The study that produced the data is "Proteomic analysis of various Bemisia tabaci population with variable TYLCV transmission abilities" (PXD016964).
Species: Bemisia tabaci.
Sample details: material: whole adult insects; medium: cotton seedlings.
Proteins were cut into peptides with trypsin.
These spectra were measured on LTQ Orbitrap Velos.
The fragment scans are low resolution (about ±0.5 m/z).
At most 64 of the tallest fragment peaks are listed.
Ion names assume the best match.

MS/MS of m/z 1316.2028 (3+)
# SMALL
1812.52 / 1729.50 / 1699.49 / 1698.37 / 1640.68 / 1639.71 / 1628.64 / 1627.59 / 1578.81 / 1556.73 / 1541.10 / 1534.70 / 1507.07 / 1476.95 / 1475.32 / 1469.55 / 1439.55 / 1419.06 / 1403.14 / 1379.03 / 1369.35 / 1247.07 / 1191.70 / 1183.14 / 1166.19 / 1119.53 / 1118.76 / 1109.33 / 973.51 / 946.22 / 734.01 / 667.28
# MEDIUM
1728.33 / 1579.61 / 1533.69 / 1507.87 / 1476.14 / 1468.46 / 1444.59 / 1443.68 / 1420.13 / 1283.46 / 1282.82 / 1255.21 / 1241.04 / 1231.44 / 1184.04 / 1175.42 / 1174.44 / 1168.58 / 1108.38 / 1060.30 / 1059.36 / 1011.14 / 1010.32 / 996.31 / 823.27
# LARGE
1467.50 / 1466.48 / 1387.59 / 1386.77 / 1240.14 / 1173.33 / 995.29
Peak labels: 667.28 y(5), 823.27 y(7), 946.22 b(8), 995.29 y(9), 996.31 y(9) M+1, 1059.36 b(9) or y(18)-18^2, 1108.38 y(10), 1109.33 y(10) M+1, 1173.33 b(10), 1231.44 y(21)^2, 1369.35 y(12), 1420.13 b(24)^2, 1466.48 y(13), 1467.50 y(13) M+1, 1579.61 y(14), 1640.68 b(29)^2
Leading candidate: C(+45.99)HPDAQC(+45.99)VINPQSNVLQC(+47.98)QC(+45.99)LPNFIGDGVNQC(+45.99)EK (confidence 35%)
Neutral mass: 3945.587 Da